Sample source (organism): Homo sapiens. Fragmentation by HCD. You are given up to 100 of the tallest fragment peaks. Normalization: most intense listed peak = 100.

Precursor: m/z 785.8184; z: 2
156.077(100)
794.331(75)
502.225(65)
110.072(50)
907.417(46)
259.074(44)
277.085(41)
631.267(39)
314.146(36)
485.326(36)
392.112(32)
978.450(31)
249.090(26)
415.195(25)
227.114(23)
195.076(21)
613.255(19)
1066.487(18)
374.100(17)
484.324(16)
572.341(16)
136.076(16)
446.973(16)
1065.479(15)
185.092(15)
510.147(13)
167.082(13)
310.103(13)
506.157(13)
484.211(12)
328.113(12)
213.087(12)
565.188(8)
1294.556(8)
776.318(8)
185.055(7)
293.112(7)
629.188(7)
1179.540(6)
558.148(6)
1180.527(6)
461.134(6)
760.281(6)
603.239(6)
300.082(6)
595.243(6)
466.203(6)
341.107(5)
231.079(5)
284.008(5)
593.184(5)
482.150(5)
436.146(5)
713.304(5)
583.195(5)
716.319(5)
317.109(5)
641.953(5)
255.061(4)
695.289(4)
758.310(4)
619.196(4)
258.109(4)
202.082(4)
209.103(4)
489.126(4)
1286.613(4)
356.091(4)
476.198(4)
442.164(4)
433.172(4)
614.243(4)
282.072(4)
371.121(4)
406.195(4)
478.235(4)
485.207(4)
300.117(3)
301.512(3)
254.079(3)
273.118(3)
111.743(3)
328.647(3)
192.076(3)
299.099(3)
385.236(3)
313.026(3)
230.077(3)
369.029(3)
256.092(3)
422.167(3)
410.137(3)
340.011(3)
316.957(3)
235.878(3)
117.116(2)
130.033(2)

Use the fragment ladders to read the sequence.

Precursor (2+) at m/z 785.8184: neutral mass 1569.622 Da.

y series | from C-terminus | start H2O + H+ (19.018):
y1 156.077: +137.059 = H
y2 227.114: +71.037 = A
y3 314.146: +87.032 = S
y4 415.195: +101.049 = T
y5 502.225: +87.030 = S
y6 631.267: +129.042 = E
y7 794.331: +163.064 = Y
y8 907.417: +113.086 = L/I
y9 978.450: +71.033 = A
y10 1065.479: +87.029 = S
y11 1179.540: +114.061 = N
y12 1294.556: +115.016 = D
Between the last y ion and the whole peptide (MH+): 276.07 = a gap consistent with E + M(+15.99)

b series, read from the N-terminus, beginning at a proton (1.007):
b2 277.085: +276.078 = a gap consistent with E + M(+15.99)
b3 392.112: +115.027 = D
b4 506.157: +114.045 = N
b5 593.184: +87.027 = S

The steps fix [276.078 Da]DNSALYESTSAH, where a mass stands for residues that they leave open. Read L as L or I.

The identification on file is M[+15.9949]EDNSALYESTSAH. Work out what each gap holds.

276.078 Da is M[+15.9949]E, whose residues add up to 276.078.
Peptide mass: 1569.625 Da (calculated).

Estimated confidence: confident
Fragment ions: 110.072 [imm. H]; 136.076 [imm. Y]; 156.077 [y1]; 202.082 [internal NS]; 209.103 [y2-H2O]; 213.087 [b2-CH4SO]; 227.114 [y2]; 230.077 [internal DN]; 249.090 [a2]; 259.074 [b2-H2O]; 273.118 [internal NSA]; 277.085 [b2]; 293.112 [internal YE]; 299.099 [internal DNS-H2O]; 314.146 [y3]; 317.109 [internal DNS]; 328.113 [b3-CH4SO]; 374.100 [b3-H2O]; 392.112 [b3]; 406.195 [internal LYE]; 415.195 [y4]; 484.211 [y5-H2O]; 489.126 [b4-NH3]; 502.225 [y5]; 506.157 [b4]; 565.188 [a5]; 593.184 [b5]; 613.255 [y6-H2O]; 631.267 [y6]; 760.281 [b7-NH3]; 776.318 [y7-H2O]; 794.331 [y7]; 907.417 [y8]; 978.450 [y9]; 1065.479 [y10]; 1066.487 [y10 M+1]; 1179.540 [y11]; 1294.556 [y12]